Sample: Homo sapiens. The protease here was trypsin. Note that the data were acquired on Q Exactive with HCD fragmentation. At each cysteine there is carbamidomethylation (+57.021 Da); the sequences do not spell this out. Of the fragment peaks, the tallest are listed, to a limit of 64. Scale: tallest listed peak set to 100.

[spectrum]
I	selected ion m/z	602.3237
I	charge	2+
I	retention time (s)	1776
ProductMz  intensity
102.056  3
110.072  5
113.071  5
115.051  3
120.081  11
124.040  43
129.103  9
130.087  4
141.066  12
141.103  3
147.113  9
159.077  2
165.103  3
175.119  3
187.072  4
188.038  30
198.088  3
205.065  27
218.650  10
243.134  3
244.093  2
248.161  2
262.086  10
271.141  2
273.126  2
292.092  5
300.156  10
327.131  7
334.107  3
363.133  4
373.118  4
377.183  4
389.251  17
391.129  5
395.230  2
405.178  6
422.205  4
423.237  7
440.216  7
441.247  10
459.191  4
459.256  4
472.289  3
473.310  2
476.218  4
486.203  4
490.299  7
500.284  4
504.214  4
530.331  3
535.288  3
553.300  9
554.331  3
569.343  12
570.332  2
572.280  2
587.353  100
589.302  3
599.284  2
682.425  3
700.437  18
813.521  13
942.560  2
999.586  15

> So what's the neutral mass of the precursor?
1202.633 Da, from (m/z − 1.00728) × 2.

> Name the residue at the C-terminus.
K, lysine.

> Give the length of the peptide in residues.
It has 10 residues.

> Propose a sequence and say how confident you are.
1) GM[Oxidation]GELLPTK[GG]K (0.99)

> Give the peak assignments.
102.056 is immonium E | 129.103 is y1-18 | 130.087 is y1-17 | 141.066 is b2-64 | 147.113 is y1 | 159.077 is GE-28 internal | 187.072 is GE internal | 198.088 is b3-64 | 205.065 is b2 | 243.134 is EL internal | 262.086 is b3 | 300.156 is GEL internal | 327.131 is b4-64 | 334.107 is M[Oxidation]GE internal | 363.133 is a4 | 373.118 is b4-18 | 389.251 is y2 | 391.129 is b4 | 423.237 is PTK[GG]-18 internal | 440.216 is b5-64 | 441.247 is PTK[GG] internal | 472.289 is y3-18 | 476.218 is a5 | 486.203 is b5-18 | 490.299 is y3 | 504.214 is b5 | 553.300 is b6-64 | 554.331 is LPTK[GG] internal | 569.343 is y4-18 | 587.353 is y4 | 599.284 is b6-18 | 682.425 is y5-18 | 700.437 is y5 | 813.521 is y6 | 942.560 is y7 | 999.586 is y8

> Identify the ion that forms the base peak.
m/z 587.353, ion y4, the last 4 residues (PTKK), charge 1+.

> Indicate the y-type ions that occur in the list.
y1, y2, y3, y4, y5, y6, y7 and y8.

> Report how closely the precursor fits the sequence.
The calculated m/z equals 602.3237; accordingly, the error equals -0.1 ppm.

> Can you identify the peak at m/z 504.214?
m/z: 504.214 | Ion: b5 | Description: the first 5 residues (GMGEL), charge 1+